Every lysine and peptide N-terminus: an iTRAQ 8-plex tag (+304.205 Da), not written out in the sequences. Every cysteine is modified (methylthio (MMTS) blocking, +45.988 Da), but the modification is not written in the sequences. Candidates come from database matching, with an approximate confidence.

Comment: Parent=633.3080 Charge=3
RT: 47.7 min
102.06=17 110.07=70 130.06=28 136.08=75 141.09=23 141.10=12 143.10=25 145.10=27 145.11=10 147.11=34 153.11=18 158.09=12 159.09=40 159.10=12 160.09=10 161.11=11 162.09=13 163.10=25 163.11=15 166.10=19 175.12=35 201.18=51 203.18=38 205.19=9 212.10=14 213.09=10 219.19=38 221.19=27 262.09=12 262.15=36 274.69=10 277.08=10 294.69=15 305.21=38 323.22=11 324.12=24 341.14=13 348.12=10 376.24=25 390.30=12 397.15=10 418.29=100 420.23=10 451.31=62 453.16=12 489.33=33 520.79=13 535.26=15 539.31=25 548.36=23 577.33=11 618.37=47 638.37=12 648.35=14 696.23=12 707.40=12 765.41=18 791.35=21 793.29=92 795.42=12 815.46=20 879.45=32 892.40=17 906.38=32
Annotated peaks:
175.12 y1
324.12 y2
453.16 y3
696.23 y5
793.29 y6
397.15 y6^2
906.38 y7
418.29 b1
489.33 b2
618.37 b3
765.41 b4
879.45 b5
158.09 y1-17
815.46 b5-64
390.30 a1
341.14 int. PNE
348.12 int. AEM[Oxidation]
102.06 imm. E
Rank 1: IAEM[Oxidation]NILPNEECR (near certain)
PTMs: oxidation on M4
Elemental formula: C71[13C]7H132N21[15N]O26S3
Theoretical neutral mass: 1896.9050 Da
Explained intensity: 33%
Bonds covered: 11 of 12
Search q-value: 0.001
Observed mass: 1896.902 Da

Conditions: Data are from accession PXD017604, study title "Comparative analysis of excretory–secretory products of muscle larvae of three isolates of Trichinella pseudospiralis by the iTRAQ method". organism=Trichinella pseudospiralis. Experimental condition: material: excretory-secretory products of muscle larvae; time: muscle larva stage; isolates mixed: USA, Australia, Russia (2 channels each). Proteins were digested with trypsin. Analysis was carried out on Q Exactive.